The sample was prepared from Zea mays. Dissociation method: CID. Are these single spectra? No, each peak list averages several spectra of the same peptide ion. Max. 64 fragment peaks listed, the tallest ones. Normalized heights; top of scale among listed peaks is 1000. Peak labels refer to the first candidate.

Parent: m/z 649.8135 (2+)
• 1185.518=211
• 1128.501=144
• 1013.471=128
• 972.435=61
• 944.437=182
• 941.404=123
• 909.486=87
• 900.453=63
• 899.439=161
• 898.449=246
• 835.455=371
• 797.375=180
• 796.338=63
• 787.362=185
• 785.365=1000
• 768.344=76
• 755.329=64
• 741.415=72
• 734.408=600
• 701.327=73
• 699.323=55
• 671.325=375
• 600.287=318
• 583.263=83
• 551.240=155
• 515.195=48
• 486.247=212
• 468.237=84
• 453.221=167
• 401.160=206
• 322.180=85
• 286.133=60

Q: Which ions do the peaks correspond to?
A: {"286.133": "b3", "322.180": "y2", "401.160": "b4", "453.221": "y3", "583.263": "y4-17", "600.287": "y4", "671.325": "y5", "699.323": "b7", "768.344": "y6-17", "785.365": "y6", "898.449": "y7", "899.439": "y7+i", "900.453": "y7+2i", "1013.471": "y8", "1128.501": "y9", "1185.518": "y10"}

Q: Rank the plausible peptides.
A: LGDDINAFMFR (99%)